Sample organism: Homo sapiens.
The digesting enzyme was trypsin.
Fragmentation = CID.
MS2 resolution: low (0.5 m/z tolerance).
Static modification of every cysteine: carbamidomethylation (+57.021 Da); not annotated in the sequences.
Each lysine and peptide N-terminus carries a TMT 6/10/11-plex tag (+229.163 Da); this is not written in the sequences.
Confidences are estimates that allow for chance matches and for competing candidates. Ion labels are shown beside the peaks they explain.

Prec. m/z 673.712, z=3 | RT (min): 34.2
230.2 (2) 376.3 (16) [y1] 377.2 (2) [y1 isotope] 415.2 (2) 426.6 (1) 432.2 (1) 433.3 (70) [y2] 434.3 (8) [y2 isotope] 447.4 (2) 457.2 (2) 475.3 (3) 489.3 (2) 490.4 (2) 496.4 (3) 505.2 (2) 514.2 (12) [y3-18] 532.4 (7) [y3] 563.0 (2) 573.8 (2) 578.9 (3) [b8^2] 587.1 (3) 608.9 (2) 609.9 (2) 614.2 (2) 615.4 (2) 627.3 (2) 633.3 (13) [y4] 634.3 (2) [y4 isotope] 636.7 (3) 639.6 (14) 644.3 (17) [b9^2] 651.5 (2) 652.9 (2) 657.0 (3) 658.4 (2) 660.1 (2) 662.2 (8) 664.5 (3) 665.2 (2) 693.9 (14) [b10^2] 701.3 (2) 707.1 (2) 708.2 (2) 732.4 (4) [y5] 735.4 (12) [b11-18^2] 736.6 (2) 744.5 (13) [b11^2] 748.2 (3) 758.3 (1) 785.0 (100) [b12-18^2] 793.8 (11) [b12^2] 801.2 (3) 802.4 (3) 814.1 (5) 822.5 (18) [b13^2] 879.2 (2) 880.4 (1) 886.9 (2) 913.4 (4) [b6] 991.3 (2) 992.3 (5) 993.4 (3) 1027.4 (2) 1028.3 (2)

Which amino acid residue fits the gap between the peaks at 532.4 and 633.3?
The separation is 100.9, consistent with threonine (T) at residue mass 101.0.

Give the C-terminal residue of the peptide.
K, that is, lysine.

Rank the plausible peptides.
DQVELVENMVTVGK
P(correct): 0.99